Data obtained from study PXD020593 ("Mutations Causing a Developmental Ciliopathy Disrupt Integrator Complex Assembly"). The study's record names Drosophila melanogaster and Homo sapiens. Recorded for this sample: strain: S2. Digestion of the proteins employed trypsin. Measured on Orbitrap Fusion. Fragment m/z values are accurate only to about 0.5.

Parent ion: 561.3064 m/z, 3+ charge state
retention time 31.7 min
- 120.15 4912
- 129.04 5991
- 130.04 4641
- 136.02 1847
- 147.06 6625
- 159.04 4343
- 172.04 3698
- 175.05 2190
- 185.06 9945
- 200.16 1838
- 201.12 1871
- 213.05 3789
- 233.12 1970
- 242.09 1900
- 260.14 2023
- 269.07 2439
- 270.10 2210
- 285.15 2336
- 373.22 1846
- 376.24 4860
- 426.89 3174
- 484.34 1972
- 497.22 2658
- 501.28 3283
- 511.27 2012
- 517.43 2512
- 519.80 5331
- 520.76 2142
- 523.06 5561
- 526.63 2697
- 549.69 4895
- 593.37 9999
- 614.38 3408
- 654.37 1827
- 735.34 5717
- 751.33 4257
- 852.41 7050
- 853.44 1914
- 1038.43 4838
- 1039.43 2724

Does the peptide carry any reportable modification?
No modification to report.

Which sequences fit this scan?
DPGNIFWTHLQLLK (0.99)

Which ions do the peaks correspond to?
F immonium (120.15), y1-18 (129.04), y1 (147.06), W immonium (159.04), a2 (185.06), b2 (213.05), a3 or y2-18 (242.09), y2 (260.14), y7(3+) (285.15), y3 (373.22), y6(2+) (376.24), y7(2+) (426.89), y4-17 (484.34), b5 (497.22), y4 (501.28), y8-17(2+) or y8-18(2+) (511.27), y8(2+) (519.80), y13(3+) (523.06), y9(2+) (593.37), y5 (614.38), y12(2+) (735.34), y6 (751.33), y7 (852.41), y7 M+1 (853.44), y8 (1038.43), y8 M+1 (1039.43)

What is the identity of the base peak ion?
m/z 593.37: y9(2+), the last 9 residues (FWTHLQLLK), charge 2+.

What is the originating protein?
DNA-binding protein Ets97D (Ets97D, Q04688, Drosophila melanogaster), residues 253 to 266.

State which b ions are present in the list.
b2 and b5.

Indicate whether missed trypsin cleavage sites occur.
None.